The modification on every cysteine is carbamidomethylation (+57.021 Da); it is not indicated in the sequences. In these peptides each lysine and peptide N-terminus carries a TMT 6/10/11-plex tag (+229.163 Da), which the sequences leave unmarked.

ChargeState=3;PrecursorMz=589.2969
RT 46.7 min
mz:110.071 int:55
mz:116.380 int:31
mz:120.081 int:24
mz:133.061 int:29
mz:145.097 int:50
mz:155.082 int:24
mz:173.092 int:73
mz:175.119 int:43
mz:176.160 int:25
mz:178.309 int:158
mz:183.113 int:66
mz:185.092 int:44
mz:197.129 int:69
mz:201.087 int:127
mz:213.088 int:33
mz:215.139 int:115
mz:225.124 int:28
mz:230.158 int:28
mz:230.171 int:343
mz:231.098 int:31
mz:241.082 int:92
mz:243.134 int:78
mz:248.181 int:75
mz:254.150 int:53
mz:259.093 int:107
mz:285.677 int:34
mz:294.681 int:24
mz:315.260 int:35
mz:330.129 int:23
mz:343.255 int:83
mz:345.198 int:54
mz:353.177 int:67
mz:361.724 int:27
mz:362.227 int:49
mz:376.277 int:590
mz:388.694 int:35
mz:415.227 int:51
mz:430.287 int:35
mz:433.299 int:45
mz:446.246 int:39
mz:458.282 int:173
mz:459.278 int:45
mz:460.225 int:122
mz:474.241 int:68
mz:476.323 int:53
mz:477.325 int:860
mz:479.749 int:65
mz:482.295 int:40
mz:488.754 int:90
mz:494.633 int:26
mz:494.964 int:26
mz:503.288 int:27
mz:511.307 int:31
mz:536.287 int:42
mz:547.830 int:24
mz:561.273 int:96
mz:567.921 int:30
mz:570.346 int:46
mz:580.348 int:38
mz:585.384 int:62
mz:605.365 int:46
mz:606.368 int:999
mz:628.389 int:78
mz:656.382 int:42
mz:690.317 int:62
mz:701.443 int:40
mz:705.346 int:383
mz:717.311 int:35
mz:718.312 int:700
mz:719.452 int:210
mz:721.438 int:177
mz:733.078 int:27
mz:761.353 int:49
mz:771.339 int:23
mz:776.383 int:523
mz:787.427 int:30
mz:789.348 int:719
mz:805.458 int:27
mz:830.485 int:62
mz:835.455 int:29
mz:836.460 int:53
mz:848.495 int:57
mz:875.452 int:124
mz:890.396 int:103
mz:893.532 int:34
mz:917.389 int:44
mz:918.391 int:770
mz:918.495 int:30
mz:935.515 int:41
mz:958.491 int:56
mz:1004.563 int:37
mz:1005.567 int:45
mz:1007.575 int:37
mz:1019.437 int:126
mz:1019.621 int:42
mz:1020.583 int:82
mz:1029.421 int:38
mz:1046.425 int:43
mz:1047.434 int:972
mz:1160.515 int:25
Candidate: DEDEAEEIETK (confidence 99%)
Molecular formula: C68[13C]8H122N14[15N]2O31 | Intensity explained: 65% | Source protein: Metacaspase-4 (AMC4, O64517) | Position in protein: 200-210 | Taxon: Arabidopsis thaliana | Neutral mass: 1764.869 Da | Stretches of unproven order: D3-E4
Ion assignments:
internal EA-CO	173.092
internal EA	201.087
internal ET-H2O	213.088
internal EI-CO	215.139
internal EI-H2O	225.124
y2-H2O++	230.158
intact tag	230.171
internal ET	231.098
internal EE-H2O	241.082
internal EI	243.134
internal EE	259.093
y3-H2O++	294.681
internal EAE	330.129
b1+	345.198
y1+	376.277
a2+	446.246
b2+	474.241
y2+	477.325
a3+	561.273
y3+	606.368
a4+	690.317
y4-H2O+	701.443
b4+	718.312
y4+	719.452
a5+	761.353
b5-H2O+	771.339
b5+	789.348
y5-H2O+	830.485
y5+	848.495
a6+	890.396
b6+	918.391
a7+	1019.437
b7-H2O+	1029.421
b7+	1047.434
b8+	1160.515

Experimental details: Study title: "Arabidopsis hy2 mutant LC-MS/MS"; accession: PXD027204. Origin (species): Arabidopsis thaliana. Digested with trypsin. Fragmentation by HCD; spectra measured on Orbitrap Fusion Lumos.